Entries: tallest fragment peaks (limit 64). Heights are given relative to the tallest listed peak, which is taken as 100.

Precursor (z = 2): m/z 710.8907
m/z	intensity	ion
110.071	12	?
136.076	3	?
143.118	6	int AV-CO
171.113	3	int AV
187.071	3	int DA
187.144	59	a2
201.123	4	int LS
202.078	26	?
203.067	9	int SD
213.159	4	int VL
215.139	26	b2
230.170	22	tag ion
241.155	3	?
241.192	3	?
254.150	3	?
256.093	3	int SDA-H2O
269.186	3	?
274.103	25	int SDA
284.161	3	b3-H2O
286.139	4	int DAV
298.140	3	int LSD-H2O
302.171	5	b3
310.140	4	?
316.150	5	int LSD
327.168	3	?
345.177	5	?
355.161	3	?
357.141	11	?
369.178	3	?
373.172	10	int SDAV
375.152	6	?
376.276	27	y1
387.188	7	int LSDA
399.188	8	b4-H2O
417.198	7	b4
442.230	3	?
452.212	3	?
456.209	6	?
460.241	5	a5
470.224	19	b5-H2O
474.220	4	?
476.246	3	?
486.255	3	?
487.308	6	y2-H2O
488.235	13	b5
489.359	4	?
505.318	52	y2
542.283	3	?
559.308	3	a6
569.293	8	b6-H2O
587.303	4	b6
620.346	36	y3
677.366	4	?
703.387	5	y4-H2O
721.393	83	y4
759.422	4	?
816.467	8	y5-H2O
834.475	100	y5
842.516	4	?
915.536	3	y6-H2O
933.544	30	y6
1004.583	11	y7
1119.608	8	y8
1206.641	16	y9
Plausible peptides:
#1 TLSDAVLTDEK(tmt) (99%)
Mods: a TMT 6/10/11-plex tag on K11
Molecular formula: C58[13C]4H106N13[15N]O23
Error: +0.6 ppm
Matched intensity: 84%
Backbone bonds with an ion: 9 of 10

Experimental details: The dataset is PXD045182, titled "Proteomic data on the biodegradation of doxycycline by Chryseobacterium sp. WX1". Biological source: Chryseobacterium sp. P567. Recorded for this sample: strain: WX1; material: cells; time: 24 h; medium: doxycycline degradation medium. Peptides were generated by digestion with trypsin. Recorded with HCD fragmentation (instrument: Orbitrap Exploris 480).